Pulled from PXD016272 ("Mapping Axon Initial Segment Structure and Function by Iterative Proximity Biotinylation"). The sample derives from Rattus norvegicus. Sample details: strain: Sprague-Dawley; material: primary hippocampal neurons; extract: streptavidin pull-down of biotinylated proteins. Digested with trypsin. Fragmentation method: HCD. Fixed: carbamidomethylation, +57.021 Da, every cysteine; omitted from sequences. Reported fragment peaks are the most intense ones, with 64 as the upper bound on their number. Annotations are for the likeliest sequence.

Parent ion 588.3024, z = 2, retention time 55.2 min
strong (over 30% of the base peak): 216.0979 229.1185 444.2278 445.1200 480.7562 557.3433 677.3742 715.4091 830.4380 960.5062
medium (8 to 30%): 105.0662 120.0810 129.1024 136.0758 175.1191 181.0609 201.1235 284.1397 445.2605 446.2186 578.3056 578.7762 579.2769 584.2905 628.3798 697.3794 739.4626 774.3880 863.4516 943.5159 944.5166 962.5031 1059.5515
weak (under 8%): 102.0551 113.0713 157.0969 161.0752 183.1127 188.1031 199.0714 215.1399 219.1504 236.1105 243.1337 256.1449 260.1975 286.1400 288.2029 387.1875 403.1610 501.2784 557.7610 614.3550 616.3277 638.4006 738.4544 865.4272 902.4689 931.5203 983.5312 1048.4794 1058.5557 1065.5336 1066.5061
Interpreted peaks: 175.1191 y1 | 578.3056 y4 | 677.3742 y5 | 863.4516 y6 | 960.5062 y7 | 480.7562 y7²⁺ | 216.0979 b2 | 199.0714 b2-NH3 | 188.1031 a2 | 120.0810 imm. F
Top hit: SQPWVQFQR
How sure: 0.99
Mods: none | Elemental formula: C54H78N16O14 | Monoisotopic mass: 1174.5883 Da | Mass error: +1.6 ppm | Explained intensity: 31% | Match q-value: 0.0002 | Protein match: Family with sequence similarity 171, member A2 (Fam171a2, D3ZT47) | Protein positions: 150-158 | Neutral mass: 1174.590 Da | Order taken from the database: S1-Q2, Q6-Q8